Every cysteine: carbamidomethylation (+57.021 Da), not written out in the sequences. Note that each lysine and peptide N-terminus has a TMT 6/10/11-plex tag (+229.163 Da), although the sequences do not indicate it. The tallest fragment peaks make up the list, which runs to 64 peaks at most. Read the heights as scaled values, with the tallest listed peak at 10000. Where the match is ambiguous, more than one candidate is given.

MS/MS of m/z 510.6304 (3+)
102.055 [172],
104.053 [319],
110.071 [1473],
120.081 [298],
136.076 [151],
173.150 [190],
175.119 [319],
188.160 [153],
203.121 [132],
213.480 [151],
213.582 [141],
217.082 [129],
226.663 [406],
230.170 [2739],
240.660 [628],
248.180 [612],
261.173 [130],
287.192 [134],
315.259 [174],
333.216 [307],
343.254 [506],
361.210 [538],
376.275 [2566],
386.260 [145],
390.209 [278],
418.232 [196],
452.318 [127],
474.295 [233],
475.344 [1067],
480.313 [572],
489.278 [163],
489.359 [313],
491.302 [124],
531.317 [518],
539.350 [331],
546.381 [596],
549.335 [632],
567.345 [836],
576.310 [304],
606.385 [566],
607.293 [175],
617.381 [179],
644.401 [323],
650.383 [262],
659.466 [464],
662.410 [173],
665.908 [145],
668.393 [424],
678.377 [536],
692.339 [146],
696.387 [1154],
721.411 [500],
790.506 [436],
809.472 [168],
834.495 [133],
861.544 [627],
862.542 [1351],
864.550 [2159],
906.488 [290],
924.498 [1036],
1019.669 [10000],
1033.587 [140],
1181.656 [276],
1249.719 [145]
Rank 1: LHSELDMVK
Certainty: near certain, 99%
Calculated monoisotopic mass: 1528.8689 Da
Precursor error: +0.3 ppm
Bond coverage: 8 of 8
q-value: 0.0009
Protein match: TOM1-like protein 1 (TOM1L1, O75674)
Residues: 205-213
Species: Homo sapiens
Neutral mass: 1528.869 Da
Ion assignments:
102.055 [172] Imm-E,
104.053 [319] Imm-M,
110.071 [1473] Imm-H,
120.081 [298] unknown,
136.076 [151] unknown,
173.150 [190] unknown,
175.119 [319] unknown,
188.160 [153] unknown,
203.121 [132] unknown,
213.480 [151] unknown,
213.582 [141] unknown,
217.082 [129] unknown,
226.663 [406] unknown,
230.170 [2739] cleaved tag,
240.660 [628] b2^2+,
248.180 [612] unknown,
261.173 [130] unknown,
287.192 [134] unknown,
315.259 [174] a1,
333.216 [307] unknown,
343.254 [506] b1,
361.210 [538] y4^2+,
376.275 [2566] y1,
386.260 [145] unknown,
390.209 [278] unknown,
418.232 [196] unknown,
452.318 [127] a2,
474.295 [233] unknown,
475.344 [1067] y2,
480.313 [572] b2,
489.278 [163] unknown,
489.359 [313] unknown,
491.302 [124] unknown,
531.317 [518] unknown,
539.350 [331] a3,
546.381 [596] unknown,
549.335 [632] b3-H2O,
567.345 [836] b3,
576.310 [304] unknown,
606.385 [566] y3,
607.293 [175] unknown,
617.381 [179] unknown,
644.401 [323] unknown,
650.383 [262] unknown,
659.466 [464] unknown,
662.410 [173] unknown,
665.908 [145] unknown,
668.393 [424] a4,
678.377 [536] b4-H2O,
692.339 [146] unknown,
696.387 [1154] b4,
721.411 [500] y4,
790.506 [436] unknown,
809.472 [168] b5,
834.495 [133] y5,
861.544 [627] unknown,
862.542 [1351] unknown,
864.550 [2159] unknown,
906.488 [290] b6-H2O,
924.498 [1036] b6,
1019.669 [10000] unknown,
1033.587 [140] unknown,
1181.656 [276] unknown,
1249.719 [145] unknown

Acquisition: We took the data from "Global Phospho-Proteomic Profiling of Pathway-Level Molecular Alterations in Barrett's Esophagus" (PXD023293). Species: Homo sapiens. Recorded for this sample: material: esophageal biopsy; multiplexed: Barrett's esophagus, paired adjacent normal and non-Barrett's control biopsies. The enzyme used for digestion was trypsin. Acquisition instrument: Q Exactive HF-X. Peaks come from MaxQuant's processed lists, in which most multiply charged fragments are given as 1+.